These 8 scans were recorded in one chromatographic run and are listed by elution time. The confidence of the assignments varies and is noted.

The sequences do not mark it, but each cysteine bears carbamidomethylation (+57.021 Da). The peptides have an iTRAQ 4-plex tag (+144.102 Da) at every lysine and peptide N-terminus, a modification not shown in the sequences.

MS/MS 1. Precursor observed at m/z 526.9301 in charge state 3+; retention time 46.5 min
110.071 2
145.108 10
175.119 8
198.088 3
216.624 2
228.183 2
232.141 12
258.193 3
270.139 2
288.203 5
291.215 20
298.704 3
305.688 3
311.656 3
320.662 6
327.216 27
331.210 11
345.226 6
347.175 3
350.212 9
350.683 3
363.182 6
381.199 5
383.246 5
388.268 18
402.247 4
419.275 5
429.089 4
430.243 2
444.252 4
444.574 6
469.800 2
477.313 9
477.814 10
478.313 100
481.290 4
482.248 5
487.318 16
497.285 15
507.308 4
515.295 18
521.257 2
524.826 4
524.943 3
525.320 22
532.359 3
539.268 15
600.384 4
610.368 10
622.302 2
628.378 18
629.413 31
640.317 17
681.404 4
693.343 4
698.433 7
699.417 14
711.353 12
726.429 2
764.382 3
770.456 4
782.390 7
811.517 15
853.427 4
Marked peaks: 175.12 [y1 +R], 232.14 [b1 +S], 331.21 [b2 +V], 515.30 [b4 +PS], 628.38 [b5 +I], 699.42 [b6 +A], 770.46 [b7 +A], 381.20 [y3-H3PO4], 482.25 [y4-H3PO4], 539.27 [y5-H3PO4], 270.14 [y5-H3PO4 2+], 640.32 [y6-H3PO4], 320.66 [y6-H3PO4 2+], 711.35 [y7-H3PO4], 782.39 [y8-H3PO4], 853.43 [y9-H3PO4], 497.29 [b4-H2O], 610.37 [b5-H2O], 681.40 [b6-H2O], 600.38 [a5], 521.26 [precursor-NH3 3+], 110.07 [H immonium], 145.11 [tag ion]
Proposed sequence: SVPSIAAATGTHS(+79.97)R
Reliability: 0.80
Runners-up: SVPSIAAATGT(+79.97)HSR, 0.15
Localization is not certain.
Protein's organism: Homo sapiens

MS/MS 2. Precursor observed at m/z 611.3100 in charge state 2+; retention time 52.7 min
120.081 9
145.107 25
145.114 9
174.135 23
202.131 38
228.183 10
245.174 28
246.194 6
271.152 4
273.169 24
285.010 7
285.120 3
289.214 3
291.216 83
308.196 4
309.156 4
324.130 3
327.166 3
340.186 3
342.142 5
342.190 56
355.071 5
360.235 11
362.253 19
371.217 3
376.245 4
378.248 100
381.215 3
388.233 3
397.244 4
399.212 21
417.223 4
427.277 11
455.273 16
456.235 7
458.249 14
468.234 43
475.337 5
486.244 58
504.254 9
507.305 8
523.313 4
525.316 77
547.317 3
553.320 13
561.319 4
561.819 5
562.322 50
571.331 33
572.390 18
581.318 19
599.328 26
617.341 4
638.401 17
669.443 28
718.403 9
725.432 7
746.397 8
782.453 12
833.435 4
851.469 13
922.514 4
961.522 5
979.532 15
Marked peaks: 291.22 [y1 +K], 378.25 [y2 +S], 525.32 [y3 +F], 638.40 [y4 +I], 725.43 [y5 +S], 782.45 [y6 +G], 202.13 [b1 +G], 273.17 [b2 +A], 360.24 [y2-H2O], 507.31 [y3-H2O], 851.47 [y7-H3PO4], 922.51 [y8-H3PO4], 342.19 [b3-H3PO4], 399.21 [b4-H3PO4], 486.24 [b5-H3PO4], 599.33 [b6-H3PO4], 746.40 [b7-H3PO4], 833.44 [b8-H3PO4], 174.14 [a1], 245.17 [a2], 562.32 [precursor-H3PO4 2+], 120.08 [F immonium], 145.11 [tag ion]
Proposed sequence: GAS(+79.97)GSIFSK
Reliability: 0.98
Modified residues: phosphorylation on S3
Chemical formula: C45[13C]6H85N12[15N]2O18P
Theoretical neutral mass: 1220.6046 Da
Backbone bonds with an ion: 8 of 8
Protein's organism: Homo sapiens
Order taken from the database: none

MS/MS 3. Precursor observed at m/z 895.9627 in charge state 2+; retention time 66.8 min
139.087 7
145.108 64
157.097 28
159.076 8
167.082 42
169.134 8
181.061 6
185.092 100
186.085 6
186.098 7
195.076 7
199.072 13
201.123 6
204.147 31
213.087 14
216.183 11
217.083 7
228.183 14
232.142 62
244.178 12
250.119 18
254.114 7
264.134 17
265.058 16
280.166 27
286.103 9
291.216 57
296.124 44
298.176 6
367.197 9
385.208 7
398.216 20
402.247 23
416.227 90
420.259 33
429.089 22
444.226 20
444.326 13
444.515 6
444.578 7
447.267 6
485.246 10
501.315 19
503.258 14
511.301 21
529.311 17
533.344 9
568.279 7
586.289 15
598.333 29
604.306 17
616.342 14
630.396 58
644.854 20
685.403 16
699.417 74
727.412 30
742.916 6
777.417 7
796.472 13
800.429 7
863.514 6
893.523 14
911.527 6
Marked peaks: 291.22 [y1 +K], 420.26 [y2 +E], 533.34 [y3 +L], 630.40 [y4 +P], 232.14 [b1 +S], 416.23 [b3 +PS], 529.31 [b4 +L], 616.34 [b5 +S], 800.43 [b7 +PS], 402.25 [y2-H2O], 699.42 [y5-H3PO4], 796.47 [y6-H3PO4], 893.52 [y7-H3PO4], 447.27 [y7-H3PO4 2+], 398.22 [b3-H2O], 511.30 [b4-H2O], 598.33 [b5-H2O], 204.15 [a1], 501.32 [a4], 157.10 [int(PS-CO)], 167.08 [int(PS-H2O)], 185.09 [int(PS)], 201.12 [int(SL)], 265.06 [int(PS(+79.97))], 280.17 [int(PSL-H2O)], 298.18 [int(PSL)], 385.21 [int(PSLS)], 145.11 [tag ion], 186.10 [int(PS) 13C]
Proposed sequence: SPSLSPSPPS(+79.97)PLEK
Reliability: 0.99
Modified residues: phosphorylation on S10
Chemical formula: C71[13C]6H128N17[15N]2O27P
Theoretical neutral mass: 1789.9107 Da
Backbone bonds with an ion: 9 of 13
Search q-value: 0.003
Protein's organism: Homo sapiens
Order taken from the database: P2-S3, P6-S7, P8-S10

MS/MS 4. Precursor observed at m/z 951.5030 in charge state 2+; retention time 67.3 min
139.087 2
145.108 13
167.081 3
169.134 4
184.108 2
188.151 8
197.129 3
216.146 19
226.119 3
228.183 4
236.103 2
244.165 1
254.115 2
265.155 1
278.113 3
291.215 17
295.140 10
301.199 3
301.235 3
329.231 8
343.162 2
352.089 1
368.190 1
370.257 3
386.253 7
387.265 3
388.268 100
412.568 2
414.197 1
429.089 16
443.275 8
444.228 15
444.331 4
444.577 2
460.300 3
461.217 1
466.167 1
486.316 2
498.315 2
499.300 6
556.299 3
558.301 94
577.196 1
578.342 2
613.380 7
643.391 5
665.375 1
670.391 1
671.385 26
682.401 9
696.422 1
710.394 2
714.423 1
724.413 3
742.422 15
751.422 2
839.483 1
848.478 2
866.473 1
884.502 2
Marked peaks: 291.22 [y1 +K], 388.27 [y2 +P], 613.38 [y4 +PQ], 216.15 [b1 +A], 329.23 [b2 +L], 386.25 [b3 +G], 443.28 [b4 +G], 558.30 [b5 +D], 671.39 [b6 +L], 742.42 [b7 +A], 839.48 [b8 +P], 370.26 [y2-H2O], 498.32 [y3-H2O], 499.30 [y3-NH3], 682.40 [y5-H3PO4], 724.41 [b7-H2O], 188.15 [a1], 301.24 [a2], 643.39 [a6], 714.42 [a7], 169.13 [int(PV-CO)], 197.13 [int(PV)], 226.12 [int(PQ)], 343.16 [int(LGGD)], 352.09 [int(PSS(+79.97))], 577.20 [int(PSS(+79.97)PQ)], 145.11 [tag ion]
Proposed sequence: ALGGDLAPVPSS(+79.97)PQPK
Reliability: 0.90
Runners-up: ALGGDLAPVPS(+79.97)SPQPK, 0.10
Localization is not certain.
Modified residues: phosphorylation on S12
Chemical formula: C76[13C]6H137N20[15N]2O27P
Theoretical neutral mass: 1900.9903 Da
Backbone bonds with an ion: 11 of 15
Protein's organism: Homo sapiens
Order taken from the database: V9-S12, P13-Q14

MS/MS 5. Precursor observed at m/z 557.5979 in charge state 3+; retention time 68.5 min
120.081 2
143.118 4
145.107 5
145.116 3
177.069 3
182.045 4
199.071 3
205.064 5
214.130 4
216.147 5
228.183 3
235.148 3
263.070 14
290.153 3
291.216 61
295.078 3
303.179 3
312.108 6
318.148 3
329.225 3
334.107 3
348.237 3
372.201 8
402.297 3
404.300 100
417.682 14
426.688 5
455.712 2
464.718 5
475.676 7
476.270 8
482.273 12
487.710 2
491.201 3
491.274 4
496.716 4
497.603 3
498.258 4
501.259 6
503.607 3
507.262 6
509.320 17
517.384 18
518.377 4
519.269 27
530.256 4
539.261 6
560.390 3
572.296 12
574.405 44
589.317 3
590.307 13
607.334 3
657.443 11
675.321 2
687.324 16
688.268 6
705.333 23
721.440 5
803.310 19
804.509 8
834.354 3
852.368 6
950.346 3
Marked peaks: 291.22 [y1 +K], 404.30 [y2 +L], 517.38 [y3 +I], 574.41 [y4 +G], 721.44 [y5 +M(+15.99)], 216.15 [b1 +A], 303.18 [b2 +S], 803.31 [b6], 950.35 [b7 +M(+15.99)], 657.44 [y5-CH4SO], 372.20 [b3-H3PO4], 519.27 [b4-H3PO4], 590.31 [b5-H3PO4], 705.33 [b6-H3PO4], 852.37 [b7-H3PO4], 177.07 [int(M(+15.99)G-CO)], 205.06 [int(M(+15.99)G)], 263.07 [int(DM(+15.99))], 295.08 [int(M(+15.99)M(+15.99))], 318.15 [int(M(+15.99)GI)], 334.11 [int(ADM(+15.99))], 120.08 [F immonium], 145.11 [tag ion]
Proposed sequence: ASS(+79.97)FADM(+15.99)M(+15.99)GILK
Reliability: 0.95
Modified residues: phosphorylation on S3, oxidation on M7 and oxidation on M8
Chemical formula: C63[13C]6H116N15[15N]2O24PS2
Theoretical neutral mass: 1669.7700 Da
Backbone bonds with an ion: 8 of 11
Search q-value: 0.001
Protein's organism: Homo sapiens
Order taken from the database: S3-D6

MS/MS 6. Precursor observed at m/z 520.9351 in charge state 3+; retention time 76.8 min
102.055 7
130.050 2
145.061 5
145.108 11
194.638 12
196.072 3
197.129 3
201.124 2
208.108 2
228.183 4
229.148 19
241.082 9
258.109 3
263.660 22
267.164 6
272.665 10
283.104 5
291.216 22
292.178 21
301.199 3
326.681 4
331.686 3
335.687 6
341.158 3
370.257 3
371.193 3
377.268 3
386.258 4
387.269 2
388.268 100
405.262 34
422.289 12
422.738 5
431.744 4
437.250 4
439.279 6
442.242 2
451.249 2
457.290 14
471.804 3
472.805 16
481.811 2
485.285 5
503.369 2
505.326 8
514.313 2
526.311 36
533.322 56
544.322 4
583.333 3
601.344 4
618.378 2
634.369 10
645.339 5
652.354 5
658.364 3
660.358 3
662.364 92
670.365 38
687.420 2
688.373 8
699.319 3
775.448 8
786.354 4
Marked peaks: 291.22 [y1 +K], 388.27 [y2 +P], 194.64 [y2 2+], 699.32 [y5 +GSS(+79.97)], 786.35 [y6 +S], 292.18 [b1 +F], 405.26 [b2 +I], 533.32 [b3 +Q], 662.36 [b4 +E], 775.45 [b5 +L], 370.26 [y2-H2O], 457.29 [y3-H3PO4], 229.15 [y3-H3PO4 2+], 544.32 [y4-H3PO4], 272.67 [y4-H3PO4 2+], 601.34 [y5-H3PO4], 341.16 [y5-H2O 2+], 688.37 [y6-H3PO4], 645.34 [b4-NH3], 377.27 [a2], 505.33 [a3], 634.37 [a4], 145.06 [int(SG)], 201.12 [int(LS)], 258.11 [int(QE)], 371.19 [int(IQE)], 102.06 [E immonium], 145.11 [tag ion]
Proposed sequence: FIQELSGSS(+79.97)PK
Reliability: 0.99
Modified residues: phosphorylation on S9
Chemical formula: C61[13C]6H110N15[15N]2O23P
Theoretical neutral mass: 1559.7840 Da
Backbone bonds with an ion: 8 of 10
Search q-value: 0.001
Protein's organism: Homo sapiens
Order taken from the database: G7-S9

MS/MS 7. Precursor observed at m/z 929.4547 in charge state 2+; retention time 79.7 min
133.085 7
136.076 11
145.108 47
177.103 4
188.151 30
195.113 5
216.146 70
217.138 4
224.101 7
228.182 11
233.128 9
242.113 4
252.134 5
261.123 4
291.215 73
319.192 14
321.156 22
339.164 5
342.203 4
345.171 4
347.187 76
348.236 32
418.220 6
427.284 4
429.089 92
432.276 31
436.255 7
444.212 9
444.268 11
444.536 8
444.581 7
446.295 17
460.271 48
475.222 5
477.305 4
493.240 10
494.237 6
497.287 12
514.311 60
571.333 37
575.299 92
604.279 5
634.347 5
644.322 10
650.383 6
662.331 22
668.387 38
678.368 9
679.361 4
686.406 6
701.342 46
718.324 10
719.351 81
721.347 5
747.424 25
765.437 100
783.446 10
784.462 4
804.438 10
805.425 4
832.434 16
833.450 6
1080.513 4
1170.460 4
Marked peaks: 291.22 [y1 +K], 348.24 [y2 +G], 216.15 [b1 +A], 347.19 [b2 +M], 460.27 [b3 +L], 575.30 [b4 +D], 662.33 [b5 +S], 719.35 [b6 +G], 832.43 [b7 +I], 427.28 [y3-H2O], 514.31 [y4-H3PO4], 571.33 [y5-H3PO4], 668.39 [y6-H3PO4], 765.44 [y7-H3PO4], 644.32 [b5-H2O], 701.34 [b6-H2O], 188.15 [a1], 319.19 [a2], 432.28 [a3], 804.44 [a7], 195.11 [int(PP)], 233.13 [int(YP-CO)], 252.13 [int(PPG)], 261.12 [int(YP)], 136.08 [Y immonium], 145.11 [tag ion], 833.45 [b7 13C]
Proposed sequence: AMLDSGIYPPGS(+79.97)PGK
Reliability: 0.99
Modified residues: phosphorylation on S12
Chemical formula: C74[13C]6H129N18[15N]2O26PS
Theoretical neutral mass: 1856.8987 Da
Backbone bonds with an ion: 9 of 14
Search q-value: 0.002
Protein's organism: Homo sapiens
Order taken from the database: Y8-P13

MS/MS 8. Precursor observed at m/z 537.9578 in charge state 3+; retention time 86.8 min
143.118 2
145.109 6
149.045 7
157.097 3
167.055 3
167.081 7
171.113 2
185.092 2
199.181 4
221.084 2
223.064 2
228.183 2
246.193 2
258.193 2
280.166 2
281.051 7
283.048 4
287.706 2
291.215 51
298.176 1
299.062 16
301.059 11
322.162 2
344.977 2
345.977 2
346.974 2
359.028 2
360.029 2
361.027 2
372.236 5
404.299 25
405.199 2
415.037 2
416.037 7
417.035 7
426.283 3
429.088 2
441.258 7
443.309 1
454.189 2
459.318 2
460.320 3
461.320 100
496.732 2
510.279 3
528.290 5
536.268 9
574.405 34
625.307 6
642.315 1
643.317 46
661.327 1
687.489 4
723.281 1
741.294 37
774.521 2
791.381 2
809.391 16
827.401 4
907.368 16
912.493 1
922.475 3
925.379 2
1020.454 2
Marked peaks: 291.22 [y1 +K], 404.30 [y2 +L], 461.32 [y3 +G], 574.41 [y4 +I], 287.71 [y4 2+], 687.49 [y5 +L], 774.52 [y6 +S], 258.19 [b1 +L], 372.24 [b2 +N], 741.29 [b5 +S(+79.97)SD], 925.38 [b7 +PS], 443.31 [y3-H2O], 441.26 [b3-H3PO4], 528.29 [b4-H3PO4], 643.32 [b5-H3PO4], 723.28 [b5-H2O], 827.40 [b7-H3PO4], 907.37 [b7-H2O], 1020.45 [b8-H2O], 143.12 [int(IG-CO)], 157.10 [int(PS-CO)], 167.08 [int(PS-H2O)], 171.11 [int(IG)], 185.09 [int(PS)], 280.17 [int(PSL-H2O)], 298.18 [int(PSL)], 145.11 [tag ion]
Proposed sequence: LNS(+79.97)SDPSLIGLK
Reliability: 0.75
Runners-up: LNSS(+79.97)DPSLIGLK, 0.20
Localization is not certain.
Protein's organism: Homo sapiens

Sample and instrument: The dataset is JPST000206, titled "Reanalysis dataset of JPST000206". The analysed material came from Homo sapiens. Enzyme used for proteolysis: trypsin. The data come from LTQ Orbitrap Velos.